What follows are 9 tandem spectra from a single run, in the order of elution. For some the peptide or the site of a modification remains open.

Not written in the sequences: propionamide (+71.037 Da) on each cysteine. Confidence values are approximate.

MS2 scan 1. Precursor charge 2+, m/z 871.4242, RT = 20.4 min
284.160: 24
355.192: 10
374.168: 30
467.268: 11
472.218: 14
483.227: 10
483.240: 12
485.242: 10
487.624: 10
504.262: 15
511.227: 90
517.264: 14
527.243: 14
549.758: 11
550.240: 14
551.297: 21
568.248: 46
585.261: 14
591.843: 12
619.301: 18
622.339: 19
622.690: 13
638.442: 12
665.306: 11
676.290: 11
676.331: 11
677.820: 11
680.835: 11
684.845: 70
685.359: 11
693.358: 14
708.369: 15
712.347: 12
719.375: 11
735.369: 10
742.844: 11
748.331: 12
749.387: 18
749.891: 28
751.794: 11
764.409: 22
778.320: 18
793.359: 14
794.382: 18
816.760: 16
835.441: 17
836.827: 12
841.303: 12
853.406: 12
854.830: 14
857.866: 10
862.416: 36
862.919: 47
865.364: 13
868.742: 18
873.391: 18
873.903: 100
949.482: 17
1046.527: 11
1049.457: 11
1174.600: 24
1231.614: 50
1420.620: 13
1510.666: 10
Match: TGSQHGPQNAAAATFQR - 0.99
Modifications: none; Chemical formula: C72H112N26O25; Precursor mass error: +2.7 ppm; Stretches of unproven order: T1-Q4, T14-R17
What each peak is: {"551.297": "y4+", "622.339": "y5+", "693.358": "y6+", "764.409": "y7+", "835.441": "y8+", "949.482": "y9+", "1174.600": "y11+", "1231.614": "y12+", "684.845": "y13++", "374.168": "b4+", "511.227": "b5+", "568.248": "b6+", "665.306": "b7+", "793.359": "b8+", "1049.457": "b11+", "676.331": "y6-NH3+", "550.240": "b6-H2O+", "862.416": "prec-H2O++", "862.919": "prec-NH3++"}

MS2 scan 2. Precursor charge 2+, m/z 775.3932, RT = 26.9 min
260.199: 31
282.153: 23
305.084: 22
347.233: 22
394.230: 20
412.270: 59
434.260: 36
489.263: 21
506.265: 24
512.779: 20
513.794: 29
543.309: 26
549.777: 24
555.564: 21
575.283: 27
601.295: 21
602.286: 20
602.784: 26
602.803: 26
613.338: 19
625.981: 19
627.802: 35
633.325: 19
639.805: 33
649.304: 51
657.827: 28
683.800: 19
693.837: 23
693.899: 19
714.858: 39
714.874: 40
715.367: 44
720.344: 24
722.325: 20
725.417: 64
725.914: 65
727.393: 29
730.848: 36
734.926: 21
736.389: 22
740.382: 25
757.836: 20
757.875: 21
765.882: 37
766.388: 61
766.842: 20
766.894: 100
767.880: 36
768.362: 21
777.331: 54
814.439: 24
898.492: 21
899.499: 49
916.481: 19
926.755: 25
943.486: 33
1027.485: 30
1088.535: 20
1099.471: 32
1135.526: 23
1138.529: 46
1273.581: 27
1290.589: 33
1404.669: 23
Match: GVVRPSMSQCSSLK - 0.90
Modifications: only the fixed ones; Chemical formula: C63H112N20O21S2; Precursor mass error: -2.2 ppm; Stretches of unproven order: G1-R4, P5-M7, Q9-C10, L13-K14
What each peak is: {"260.199": "y2+", "347.233": "y3+", "434.260": "y4+", "1138.529": "y10+", "412.270": "b4+", "727.393": "b7+", "814.439": "b8+", "602.286": "b11++", "1290.589": "b12+", "1273.581": "b12-NH3+", "693.837": "b13-NH3++", "766.388": "prec-H2O++", "766.894": "prec-NH3++", "602.784": "b11++ isotope"}

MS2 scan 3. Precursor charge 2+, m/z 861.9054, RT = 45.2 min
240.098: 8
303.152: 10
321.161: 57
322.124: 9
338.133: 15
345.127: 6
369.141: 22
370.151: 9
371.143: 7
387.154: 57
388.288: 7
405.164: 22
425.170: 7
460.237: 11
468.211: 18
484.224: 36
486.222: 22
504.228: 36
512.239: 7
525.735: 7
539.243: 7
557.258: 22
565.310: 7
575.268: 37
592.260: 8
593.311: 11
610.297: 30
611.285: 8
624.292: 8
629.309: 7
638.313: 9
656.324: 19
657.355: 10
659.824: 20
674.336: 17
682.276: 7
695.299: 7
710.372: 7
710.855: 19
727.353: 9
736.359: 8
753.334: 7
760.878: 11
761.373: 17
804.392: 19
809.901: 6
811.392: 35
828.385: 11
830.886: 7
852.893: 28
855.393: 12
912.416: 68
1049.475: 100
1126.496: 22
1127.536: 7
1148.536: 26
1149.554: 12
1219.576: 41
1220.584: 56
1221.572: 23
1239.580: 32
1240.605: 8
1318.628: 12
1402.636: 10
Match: ISSDTADGKCVQEGNK - 0.90
Modifications: only the fixed ones; Chemical formula: C68H115N21O29S; Precursor mass error: +4.2 ppm; Stretches of unproven order: I1-T5, D7-C10, Q12-K16
What each peak is: {"674.336": "y6+", "1219.576": "y11+", "610.297": "y11++", "504.228": "b5+", "575.268": "b6+", "1049.475": "b10+", "1148.536": "b11+", "656.324": "y6-H2O+", "753.334": "y14-NH3++", "486.222": "b5-H2O+", "557.258": "b6-H2O+", "852.893": "prec-H2O++", "1220.584": "y11+ isotope"}

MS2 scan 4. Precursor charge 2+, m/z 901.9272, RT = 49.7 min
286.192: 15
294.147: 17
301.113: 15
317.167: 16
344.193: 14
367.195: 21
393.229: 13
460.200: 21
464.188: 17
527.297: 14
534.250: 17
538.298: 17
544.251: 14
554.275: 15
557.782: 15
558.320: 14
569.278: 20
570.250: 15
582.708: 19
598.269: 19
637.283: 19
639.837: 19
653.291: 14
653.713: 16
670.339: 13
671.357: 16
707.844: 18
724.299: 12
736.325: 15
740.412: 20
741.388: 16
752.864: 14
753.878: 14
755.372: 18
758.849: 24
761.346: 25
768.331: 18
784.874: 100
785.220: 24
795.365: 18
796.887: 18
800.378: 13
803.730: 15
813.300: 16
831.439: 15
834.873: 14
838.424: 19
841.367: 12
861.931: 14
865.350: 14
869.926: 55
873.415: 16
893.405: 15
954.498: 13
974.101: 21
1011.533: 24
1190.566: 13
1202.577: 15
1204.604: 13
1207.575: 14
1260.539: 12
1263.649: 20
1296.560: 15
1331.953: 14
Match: FSPGAHYLLTGSYDM[+15.9949]K - 0.90
Modifications: oxidation on M15; Chemical formula: C82H119N19O25S; Precursor mass error: +3.0 ppm; Stretches of unproven order: F1-S2, P3-G4, A5-L8, L9-D14, M15-K16
What each peak is: {"294.147": "y2+", "707.844": "y12++", "784.874": "y14++", "873.415": "b8+", "869.926": "prec-CH4SO++", "893.405": "prec-NH3++"}

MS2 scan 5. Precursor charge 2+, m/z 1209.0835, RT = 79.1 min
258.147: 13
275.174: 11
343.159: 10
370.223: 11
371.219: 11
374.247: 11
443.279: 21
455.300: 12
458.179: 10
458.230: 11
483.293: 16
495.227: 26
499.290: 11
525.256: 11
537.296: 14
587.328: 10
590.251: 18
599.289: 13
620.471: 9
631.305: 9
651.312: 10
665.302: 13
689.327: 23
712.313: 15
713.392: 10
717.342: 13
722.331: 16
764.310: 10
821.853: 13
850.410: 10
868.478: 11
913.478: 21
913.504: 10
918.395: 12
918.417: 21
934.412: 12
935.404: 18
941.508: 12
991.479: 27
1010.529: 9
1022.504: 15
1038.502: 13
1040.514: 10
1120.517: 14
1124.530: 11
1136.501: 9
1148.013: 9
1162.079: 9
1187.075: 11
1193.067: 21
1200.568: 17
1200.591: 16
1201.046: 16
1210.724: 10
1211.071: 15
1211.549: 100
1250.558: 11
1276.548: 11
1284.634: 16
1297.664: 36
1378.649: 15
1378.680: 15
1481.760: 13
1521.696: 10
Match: IQQLESELQDLEMENQTLQK - 0.90
Modifications: none; Chemical formula: C101H169N27O39S; Precursor mass error: -11.1 ppm; Stretches of unproven order: I1-L4, E5-L8, Q9-L11, M13-L18, Q19-K20
What each peak is: {"275.174": "y2+", "991.479": "y8+", "1120.517": "y9+", "483.293": "b4+", "941.508": "b8+", "1297.664": "b11+", "258.147": "y2-NH3+", "713.392": "y6-H2O+", "455.300": "a4+", "913.504": "a8+", "1200.591": "prec-NH3++"}

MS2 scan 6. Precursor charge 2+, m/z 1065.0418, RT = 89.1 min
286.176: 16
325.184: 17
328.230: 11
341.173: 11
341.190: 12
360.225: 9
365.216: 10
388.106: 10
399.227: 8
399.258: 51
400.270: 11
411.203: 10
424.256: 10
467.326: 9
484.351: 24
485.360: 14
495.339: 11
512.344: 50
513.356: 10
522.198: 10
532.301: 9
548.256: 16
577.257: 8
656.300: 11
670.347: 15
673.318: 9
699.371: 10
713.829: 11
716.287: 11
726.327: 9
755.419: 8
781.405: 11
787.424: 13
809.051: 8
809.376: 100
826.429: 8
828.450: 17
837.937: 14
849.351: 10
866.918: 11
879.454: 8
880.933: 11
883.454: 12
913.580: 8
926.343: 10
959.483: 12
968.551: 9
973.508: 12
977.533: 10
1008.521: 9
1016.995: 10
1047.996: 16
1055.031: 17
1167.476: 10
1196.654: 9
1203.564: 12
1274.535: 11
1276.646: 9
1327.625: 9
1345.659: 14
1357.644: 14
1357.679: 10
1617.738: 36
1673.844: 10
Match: ATLLLPPTLMAASSEDDIDR - 0.60
What each peak is: {"849.351": "y7+", "1617.738": "y15+", "809.376": "y15++", "286.176": "b3+", "399.258": "b4+", "512.344": "b5+", "484.351": "a5+"}

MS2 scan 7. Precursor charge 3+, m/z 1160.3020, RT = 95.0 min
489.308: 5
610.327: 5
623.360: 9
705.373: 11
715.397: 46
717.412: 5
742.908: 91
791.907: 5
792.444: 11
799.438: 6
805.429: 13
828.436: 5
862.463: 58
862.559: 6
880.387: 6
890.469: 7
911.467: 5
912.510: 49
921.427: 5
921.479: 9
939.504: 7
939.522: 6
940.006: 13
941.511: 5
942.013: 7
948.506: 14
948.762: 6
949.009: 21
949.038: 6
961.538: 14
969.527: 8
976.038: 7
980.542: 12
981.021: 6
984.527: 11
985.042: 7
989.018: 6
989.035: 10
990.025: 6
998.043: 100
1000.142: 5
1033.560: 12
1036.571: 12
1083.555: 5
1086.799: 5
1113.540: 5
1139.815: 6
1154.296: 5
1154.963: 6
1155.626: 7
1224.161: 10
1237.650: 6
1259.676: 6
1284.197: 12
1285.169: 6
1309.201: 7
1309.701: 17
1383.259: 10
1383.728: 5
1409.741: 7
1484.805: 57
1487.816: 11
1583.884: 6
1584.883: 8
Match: IKQDSNLIGPEGGVLSSTVVPQVQAVFPEGALTK - 0.90
Modifications: none; Chemical formula: C155H256N40O50; Precursor mass error: +3.5 ppm; Stretches of unproven order: I1-L7, P10-V19, P21-Q22, V23-Q24, P28-E29, G30-K34
What each peak is: {"489.308": "y5+", "715.397": "y7+", "862.463": "y8+", "961.538": "y9+", "1259.676": "y12+", "1484.805": "y14+", "742.908": "y14++", "1583.884": "y15+", "792.444": "y15++", "1284.197": "y26++", "799.438": "b7+", "912.510": "b8+", "969.527": "b9+", "948.506": "b19++", "998.043": "b20++", "1224.161": "b24++", "1309.201": "b26++", "890.469": "b18-NH3++", "939.504": "b19-H2O++", "940.006": "b19-NH3++", "989.035": "b20-H2O++", "1154.296": "prec-H2O+++", "949.009": "b19++ isotope", "1309.701": "b26++ isotope", "1584.883": "y15+ isotope"}

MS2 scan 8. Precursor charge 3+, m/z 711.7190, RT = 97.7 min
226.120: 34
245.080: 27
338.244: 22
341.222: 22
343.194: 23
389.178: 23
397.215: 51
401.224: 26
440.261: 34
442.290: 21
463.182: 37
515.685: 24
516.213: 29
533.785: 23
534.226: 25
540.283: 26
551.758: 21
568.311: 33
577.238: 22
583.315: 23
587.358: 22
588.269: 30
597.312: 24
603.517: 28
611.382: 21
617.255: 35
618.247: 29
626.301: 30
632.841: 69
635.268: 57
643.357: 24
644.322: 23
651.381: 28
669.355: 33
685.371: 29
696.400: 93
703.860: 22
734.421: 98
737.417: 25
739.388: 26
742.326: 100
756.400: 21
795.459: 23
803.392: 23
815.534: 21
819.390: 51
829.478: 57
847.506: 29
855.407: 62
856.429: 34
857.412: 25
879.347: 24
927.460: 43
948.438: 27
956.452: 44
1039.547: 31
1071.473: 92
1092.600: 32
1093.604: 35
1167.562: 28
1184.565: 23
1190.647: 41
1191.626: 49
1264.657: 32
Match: LAACVNLIPQITSIYEWK - 0.60
What each peak is: {"1039.547": "y8+", "1264.657": "y10+", "632.841": "y10++", "756.400": "b7+", "737.417": "y12-NH3++", "626.301": "b6-NH3+", "739.388": "b7-NH3+", "1190.647": "b11-NH3+"}
Looks chimeric with: TAFDEAIAELDTLSEESYK (3+), giving b6+ 635.268, y6+ 742.326, b8+ 819.390, y7+ 855.407, b9+ 948.438, y8+ 956.452, y10+ 1184.565

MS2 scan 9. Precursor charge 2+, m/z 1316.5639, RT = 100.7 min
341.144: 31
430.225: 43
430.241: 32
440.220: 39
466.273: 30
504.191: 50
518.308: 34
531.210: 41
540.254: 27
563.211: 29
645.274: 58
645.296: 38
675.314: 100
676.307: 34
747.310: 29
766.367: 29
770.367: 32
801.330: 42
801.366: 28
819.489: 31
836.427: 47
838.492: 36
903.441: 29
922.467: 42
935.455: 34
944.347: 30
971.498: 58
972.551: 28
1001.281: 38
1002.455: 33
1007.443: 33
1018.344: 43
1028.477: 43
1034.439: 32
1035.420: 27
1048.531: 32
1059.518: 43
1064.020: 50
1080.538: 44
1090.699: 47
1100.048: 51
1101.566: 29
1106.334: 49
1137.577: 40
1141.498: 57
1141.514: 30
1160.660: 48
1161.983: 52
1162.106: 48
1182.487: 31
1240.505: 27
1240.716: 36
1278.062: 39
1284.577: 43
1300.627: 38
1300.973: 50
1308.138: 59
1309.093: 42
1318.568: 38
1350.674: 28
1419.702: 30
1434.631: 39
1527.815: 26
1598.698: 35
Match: [-17.0265]-QVM[+15.9949]CLQDFFGDDDIFIACGPEK - 0.90
Modifications: cyclisation to pyroglutamate on the N-terminus and oxidation on M3; Chemical formula: C116H170N26O38S3; Precursor mass error: -7.6 ppm; Stretches of unproven order: Q1-L5, Q6-F8, G10-D13, F15-I16, A17-C18, G19-K22
What each peak is: {"430.225": "y4+", "675.314": "y6+", "935.455": "y8+", "1048.531": "y9+", "645.274": "b5+", "1035.420": "b8+", "1182.487": "b9+", "770.367": "y7-H2O+"}

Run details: The specimen is from Homo sapiens. Recorded for this sample: material: cerebral cortex; clinical group: chronic traumatic encephalopathy; extract: sarkosyl-insoluble fraction. The proteins were cleaved with trypsin. The peptides were measured on timsTOF Pro.